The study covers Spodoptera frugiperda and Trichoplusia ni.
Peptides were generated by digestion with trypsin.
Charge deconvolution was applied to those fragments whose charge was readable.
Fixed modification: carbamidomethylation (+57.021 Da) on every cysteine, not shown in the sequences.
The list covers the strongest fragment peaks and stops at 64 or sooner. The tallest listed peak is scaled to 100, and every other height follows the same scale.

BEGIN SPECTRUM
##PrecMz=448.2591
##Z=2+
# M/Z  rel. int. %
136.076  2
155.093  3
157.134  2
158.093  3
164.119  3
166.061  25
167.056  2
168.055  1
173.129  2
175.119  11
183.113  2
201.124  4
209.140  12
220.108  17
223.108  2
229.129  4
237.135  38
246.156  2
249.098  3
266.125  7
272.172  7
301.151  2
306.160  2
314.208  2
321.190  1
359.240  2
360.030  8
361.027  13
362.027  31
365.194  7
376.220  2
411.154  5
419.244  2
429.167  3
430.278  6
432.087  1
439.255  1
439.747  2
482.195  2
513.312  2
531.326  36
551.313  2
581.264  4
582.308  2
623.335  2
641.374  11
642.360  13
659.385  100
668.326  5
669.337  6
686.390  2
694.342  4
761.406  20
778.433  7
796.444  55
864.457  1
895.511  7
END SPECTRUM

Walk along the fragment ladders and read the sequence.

The precursor ion at m/z 448.2591 carries charge 2+, so its neutral mass is 894.504 Da.

The y ladder begins at 19.018 (water plus a proton) and is read from the C-terminus:
y1 175.119: +156.101 = R
y2 246.156: +71.037 = A
y3 359.240: +113.084 = L/I
y4 430.278: +71.038 = A
y5 531.326: +101.048 = T
y6 659.385: +128.059 = Q
y7 796.444: +137.059 = H
MH+ exceeds the last y ion by 99.07, corresponding to V

We read the b series from the N-terminus, starting from a proton (1.007):
b2 237.135: +236.128 = a gap consistent with H + V
b3 365.194: +128.059 = Q

So the match is VHQTAIAR, and its mass works out to 894.504 Da. The ladders do not distinguish L from I.

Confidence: near certain, 99%
Explained peaks: 175.119 is y1; 246.156 is y2; 359.240 is y3; 430.278 is y4; 531.326 is y5; 659.385 is y6; 796.444 is y7; 237.135 is b2; 365.194 is b3; 158.093 is y1-NH3; 229.129 is y2-NH3; 513.312 is y5-H2O; 641.374 is y6-H2O; 642.360 is y6-NH3; 321.190 is y6-H2O²⁺; 778.433 is y7-H2O; 209.140 is a2; 439.255 is parent-H2O²⁺; 439.747 is parent-NH3²⁺; 895.511 is parent; 266.125 is HQ internal; 301.151 is QTA internal